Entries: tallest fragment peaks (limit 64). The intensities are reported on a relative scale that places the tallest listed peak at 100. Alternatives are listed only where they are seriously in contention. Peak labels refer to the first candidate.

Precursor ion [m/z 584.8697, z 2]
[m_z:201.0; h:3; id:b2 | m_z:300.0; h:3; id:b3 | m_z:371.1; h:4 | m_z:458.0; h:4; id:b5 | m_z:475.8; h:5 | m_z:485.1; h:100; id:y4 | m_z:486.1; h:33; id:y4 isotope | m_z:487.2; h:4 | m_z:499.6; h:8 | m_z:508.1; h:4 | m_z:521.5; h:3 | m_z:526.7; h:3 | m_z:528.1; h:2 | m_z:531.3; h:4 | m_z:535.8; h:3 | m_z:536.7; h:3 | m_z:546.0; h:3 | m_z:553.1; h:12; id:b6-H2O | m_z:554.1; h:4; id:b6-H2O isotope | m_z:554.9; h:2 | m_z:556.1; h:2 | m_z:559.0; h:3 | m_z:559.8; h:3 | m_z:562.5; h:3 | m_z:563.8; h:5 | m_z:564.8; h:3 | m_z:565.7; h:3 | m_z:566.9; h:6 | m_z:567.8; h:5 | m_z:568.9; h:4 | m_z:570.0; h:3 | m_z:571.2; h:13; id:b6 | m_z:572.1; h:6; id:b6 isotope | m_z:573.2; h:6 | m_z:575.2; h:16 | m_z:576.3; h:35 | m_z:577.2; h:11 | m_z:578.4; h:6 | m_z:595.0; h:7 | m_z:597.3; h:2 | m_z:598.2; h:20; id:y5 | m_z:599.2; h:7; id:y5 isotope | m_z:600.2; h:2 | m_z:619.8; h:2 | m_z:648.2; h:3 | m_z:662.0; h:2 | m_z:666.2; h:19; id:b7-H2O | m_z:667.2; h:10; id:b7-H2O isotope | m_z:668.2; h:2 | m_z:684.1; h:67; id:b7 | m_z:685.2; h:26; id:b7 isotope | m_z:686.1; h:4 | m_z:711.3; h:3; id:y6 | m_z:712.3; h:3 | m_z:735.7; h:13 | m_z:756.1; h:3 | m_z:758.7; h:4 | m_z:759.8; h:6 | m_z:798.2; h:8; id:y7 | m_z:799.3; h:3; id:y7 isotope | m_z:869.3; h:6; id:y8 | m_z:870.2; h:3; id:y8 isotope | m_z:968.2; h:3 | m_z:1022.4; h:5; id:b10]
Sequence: SLVASLLPLQK (99%)
Modified residues: none | Elemental formula: C54H97N13O15 | Intensity explained: 62% | Bonds covered: 7 of 10 | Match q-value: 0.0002

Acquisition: The protein sample was treated with trypsin for digestion. MS/MS fragmentation: CID. Fragment masses are of low resolution, good to about 0.5 m/z.